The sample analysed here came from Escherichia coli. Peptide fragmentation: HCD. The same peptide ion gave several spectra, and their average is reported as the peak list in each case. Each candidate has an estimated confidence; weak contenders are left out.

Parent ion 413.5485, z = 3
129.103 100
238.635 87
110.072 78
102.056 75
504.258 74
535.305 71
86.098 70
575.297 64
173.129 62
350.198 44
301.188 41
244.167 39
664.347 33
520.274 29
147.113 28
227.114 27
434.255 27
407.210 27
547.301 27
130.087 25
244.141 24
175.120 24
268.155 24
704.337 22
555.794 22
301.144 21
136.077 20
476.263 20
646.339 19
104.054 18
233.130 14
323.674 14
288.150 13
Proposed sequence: SRPYAETMRK [almost certain, 99%]
Formula: C52H87N17O16S
Share of listed intensity explained: 57%
Backbone bonds with an ion: 6 of 9
Protein match: ATP synthase gamma chain (atpG, P0ABA6)
Residues: 42-51
Ions assigned:
129.103 100 y1-H2O
238.635 87 none
110.072 78 none
102.056 75 immonium E
504.258 74 b4
535.305 71 y4
86.098 70 none
575.297 64 b5
173.129 62 none
350.198 44 none
301.188 41 none
244.167 39 none
664.347 33 y5
520.274 29 none
147.113 28 y1
227.114 27 b2-NH3
434.255 27 y3
407.210 27 none
547.301 27 a5
130.087 25 y1-NH3
244.141 24 b2
175.120 24 none
268.155 24 y4^2+
704.337 22 b6
555.794 22 none
301.144 21 none
136.077 20 immonium Y
476.263 20 a4
646.339 19 y5-H2O
104.054 18 immonium M
233.130 14 none
323.674 14 y5-H2O^2+
288.150 13 b5^2+